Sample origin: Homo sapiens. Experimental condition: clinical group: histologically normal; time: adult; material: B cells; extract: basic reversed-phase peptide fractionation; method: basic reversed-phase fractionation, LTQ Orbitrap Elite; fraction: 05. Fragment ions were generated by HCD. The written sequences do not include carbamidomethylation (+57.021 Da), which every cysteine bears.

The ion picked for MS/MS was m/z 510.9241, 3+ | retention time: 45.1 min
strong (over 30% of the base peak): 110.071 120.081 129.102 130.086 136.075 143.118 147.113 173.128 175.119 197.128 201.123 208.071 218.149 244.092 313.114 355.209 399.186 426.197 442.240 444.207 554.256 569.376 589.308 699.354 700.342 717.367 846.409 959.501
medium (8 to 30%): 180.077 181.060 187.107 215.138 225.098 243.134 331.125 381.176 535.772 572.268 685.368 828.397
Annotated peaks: 147.113 [y1 +K]; 218.149 [y2 +A]; 355.209 [y3 +H]; 442.240 [y4 +S]; 589.308 [y5 +F]; 717.367 [y6 +Q]; 846.409 [y7 +E]; 959.501 [y8 +L]; 244.092 [b2 +QD]; 331.125 [b3 +S]; 444.207 [b4 +L]; 572.268 [b5 +Q]; 129.102 [y1-H2O]; 130.086 [y1-NH3]; 201.123 [y2-NH3]; 699.354 [y6-H2O]; 700.342 [y6-NH3]; 828.397 [y7-H2O]; 313.114 [b3-H2O]; 426.197 [b4-H2O]; 554.256 [b5-H2O]; 215.138 [int(LE-CO)]; 225.098 [int(SH)]; 243.134 [int(LE)]; 110.071 [immonium H]; 120.081 [immonium F]
Proposed sequence: QDSLQLEQFSHAK
Confidence: secure, 99%
Mods: none; Calculated mass: 1529.7474 Da; Precursor error: +2.0 ppm; Share of listed intensity explained: 68%; From protein: Dedicator of cytokinesis protein 2 (DOCK2, Q92608); Protein's organism: Homo sapiens; Order taken from the database: Q1-D2